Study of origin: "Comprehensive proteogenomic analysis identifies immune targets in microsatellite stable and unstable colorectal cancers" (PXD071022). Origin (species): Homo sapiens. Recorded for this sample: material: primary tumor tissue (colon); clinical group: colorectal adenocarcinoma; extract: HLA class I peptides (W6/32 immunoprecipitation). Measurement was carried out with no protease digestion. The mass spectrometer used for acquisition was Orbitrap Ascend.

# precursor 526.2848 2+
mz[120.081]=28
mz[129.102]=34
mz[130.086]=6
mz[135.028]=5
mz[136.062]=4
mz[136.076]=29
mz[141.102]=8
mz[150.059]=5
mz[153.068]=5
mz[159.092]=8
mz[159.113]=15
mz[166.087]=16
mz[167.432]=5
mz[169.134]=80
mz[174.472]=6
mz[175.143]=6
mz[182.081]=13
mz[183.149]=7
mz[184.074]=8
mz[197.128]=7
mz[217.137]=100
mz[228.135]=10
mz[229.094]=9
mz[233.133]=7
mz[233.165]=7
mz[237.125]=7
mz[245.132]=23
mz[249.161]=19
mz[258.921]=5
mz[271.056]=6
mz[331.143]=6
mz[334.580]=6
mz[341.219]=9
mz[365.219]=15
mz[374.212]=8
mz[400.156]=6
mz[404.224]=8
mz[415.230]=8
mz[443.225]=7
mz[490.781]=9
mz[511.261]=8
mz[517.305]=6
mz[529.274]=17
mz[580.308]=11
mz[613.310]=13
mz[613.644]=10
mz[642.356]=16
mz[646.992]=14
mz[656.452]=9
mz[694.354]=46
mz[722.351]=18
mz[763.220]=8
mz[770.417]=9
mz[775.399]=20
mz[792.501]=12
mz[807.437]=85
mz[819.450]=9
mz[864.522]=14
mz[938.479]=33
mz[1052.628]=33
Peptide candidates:
- LMINNTKAF | confident
Monoisotopic mass: 1050.5532 Da; Error: +1.8 ppm; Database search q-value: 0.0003; Source protein: Dynamin-2 (DNM2, P50570); Position in protein: 682-690; Residues whose order the peaks leave open: N5-T6
Peaks accounted for: 120.081 imm. F, 166.087 y1, 217.137 a2, 237.125 y2, 245.132 b2, 365.219 y3, 404.224 y7^2, 415.230 int NTKA, 443.225 int INNT, 580.308 y5, 694.354 y6, 807.437 y7, 938.479 y8